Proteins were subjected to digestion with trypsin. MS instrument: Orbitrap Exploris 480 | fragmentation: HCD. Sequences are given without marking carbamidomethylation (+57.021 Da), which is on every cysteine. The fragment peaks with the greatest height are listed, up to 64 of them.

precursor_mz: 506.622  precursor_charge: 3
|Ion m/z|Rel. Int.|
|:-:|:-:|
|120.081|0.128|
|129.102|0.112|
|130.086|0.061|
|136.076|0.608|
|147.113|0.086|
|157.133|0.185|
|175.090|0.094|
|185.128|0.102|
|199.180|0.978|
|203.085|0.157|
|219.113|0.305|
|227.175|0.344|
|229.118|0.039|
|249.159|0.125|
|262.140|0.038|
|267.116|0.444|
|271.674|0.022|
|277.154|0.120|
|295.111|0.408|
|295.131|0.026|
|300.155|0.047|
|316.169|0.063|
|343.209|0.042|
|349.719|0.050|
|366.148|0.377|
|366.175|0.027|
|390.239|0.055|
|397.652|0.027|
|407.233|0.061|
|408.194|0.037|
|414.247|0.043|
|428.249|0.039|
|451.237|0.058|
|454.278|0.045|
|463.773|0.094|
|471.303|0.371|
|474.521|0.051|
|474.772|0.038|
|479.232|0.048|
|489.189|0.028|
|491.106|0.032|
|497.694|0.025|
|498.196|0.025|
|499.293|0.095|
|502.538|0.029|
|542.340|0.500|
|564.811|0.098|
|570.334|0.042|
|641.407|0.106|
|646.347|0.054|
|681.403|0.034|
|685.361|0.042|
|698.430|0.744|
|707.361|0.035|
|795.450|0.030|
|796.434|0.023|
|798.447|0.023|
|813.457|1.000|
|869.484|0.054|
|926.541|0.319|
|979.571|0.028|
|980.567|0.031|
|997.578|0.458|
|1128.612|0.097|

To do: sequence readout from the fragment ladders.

Charge 3+ and m/z 506.622 put the neutral mass of the precursor at 1516.844 Da.

y ions in order from the C-terminus, measured from water plus a proton (19.018):
y1 147.113: +128.095 = K
y ion 471.303: +324.190 = a stretch that the mass alone does not identify
y ion 542.340: +71.037 = A
y ion 641.407: +99.067 = V
y ion 698.430: +57.023 = G
y ion 813.457: +115.027 = D
y ion 926.541: +113.084 = L/I
y ion 997.578: +71.037 = A
y ion 1128.612: +131.034 = M
Beyond the last y ion, up to the whole peptide (MH+): 389.24 = a stretch that the mass alone does not identify

b ions, from the N-terminus, starting at a proton (1.007):
b2 227.175: +226.168 = possibly L/I + L/I
b3 390.239: +163.064 = Y

Partial sequence: (226.168 Da)YMALDGVA(324.190 Da)K. I and L are not distinguished.

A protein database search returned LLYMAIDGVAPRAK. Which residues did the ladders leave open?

LL accounts for the 226.168 gap (calc. 226.168).
PRA accounts for the 324.190 gap (calc. 324.191).
The whole peptide comes to 1516.844 Da, against 1516.844 measured.

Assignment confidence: confident, 99%
Peak assignments: y1-H2O+ (129.102); y1-NH3+ (130.086); Imm-Y (136.076); y1+ (147.113); AI-CO internal (157.133); MA-CO internal (175.090); AI internal (185.128); a2+ (199.180); MA internal (203.085); b2+ (227.175); ID internal (229.118); LY-CO internal (249.159); YM-CO internal (267.116); y5++ (271.674); LY internal (277.154); YM internal (295.111); AID internal (300.155); MAI internal (316.169); y7++ (349.719); YMA internal (366.148); b3+ (390.239); y8++ (407.233); LYM internal (408.194); y4-NH3+ (454.278); y9++ (463.773); y4+ (471.303); LYMA internal (479.232); y10++ (499.293); y5+ (542.340); y11++ (564.811); y6+ (641.407); y12++ (646.347); y7-NH3+ (681.403); y7+ (698.430); y8-H2O+ (795.450); y8-NH3+ (796.434); y8+ (813.457); y9+ (926.541); y10-H2O+ (979.571); y10-H2O+ M+1 (980.567); y10+ (997.578); y11+ (1128.612)